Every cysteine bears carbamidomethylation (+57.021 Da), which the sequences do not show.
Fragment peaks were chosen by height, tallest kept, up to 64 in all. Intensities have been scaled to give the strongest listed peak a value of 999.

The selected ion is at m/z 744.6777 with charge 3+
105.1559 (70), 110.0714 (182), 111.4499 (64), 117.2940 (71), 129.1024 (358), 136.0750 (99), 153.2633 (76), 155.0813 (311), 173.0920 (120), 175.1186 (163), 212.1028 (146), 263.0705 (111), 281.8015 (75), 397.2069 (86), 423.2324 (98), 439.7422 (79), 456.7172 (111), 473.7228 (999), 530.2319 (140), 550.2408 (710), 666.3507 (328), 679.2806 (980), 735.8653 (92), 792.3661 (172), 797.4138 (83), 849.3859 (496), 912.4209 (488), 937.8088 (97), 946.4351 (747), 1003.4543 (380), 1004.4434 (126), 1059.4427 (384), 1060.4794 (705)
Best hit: TAIHTAAMDM[Oxidation]LGGPGIESQCR
How sure: good
Alternative assignments: nothing close
Modified residues: oxidation on M10 | Molecular formula: C90H150N28O32S3 | Theoretical neutral mass: 2231.0133 Da | Mass error: -0.9 ppm | Protein match: Hydroxysteroid dehydrogenase-like protein 2 (HSDL2, Q6YN16) | Neutral mass: 2231.011 Da | Order not fixed by the main ion series: T1-A2, I3-H4, T5-A7, M8-D9, S18-C20
Identified fragments:
105.1559 70 unknown
110.0714 182 imm. H
111.4499 64 unknown
117.2940 71 unknown
129.1024 358 unknown
136.0750 99 unknown
153.2633 76 unknown
155.0813 311 b(2)-18
173.0920 120 b(2)
175.1186 163 y(1)
212.1028 146 GGP internal
263.0705 111 DM[Oxidation] internal
281.8015 75 unknown
397.2069 86 PGIE internal
423.2324 98 b(4)
439.7422 79 unknown
456.7172 111 b(9)^2
473.7228 999 y(8)^2
530.2319 140 b(10)^2
550.2408 710 y(4)
666.3507 328 b(7)
679.2806 980 y(5)
735.8653 92 unknown
792.3661 172 y(6)
797.4138 83 unknown
849.3859 496 y(7)
912.4209 488 b(9)
937.8088 97 unknown
946.4351 747 y(8)
1003.4543 380 y(9)
1004.4434 126 unknown
1059.4427 384 b(10)
1060.4794 705 y(10)

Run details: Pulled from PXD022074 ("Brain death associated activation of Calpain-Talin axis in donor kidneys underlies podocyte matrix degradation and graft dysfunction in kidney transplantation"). Origin (species): Homo sapiens. The sample: run type: fraction series; material: kidney cortex biopsy, pooled; fraction: gel slice 14. Digest: trypsin. Instrument = Q Exactive HF.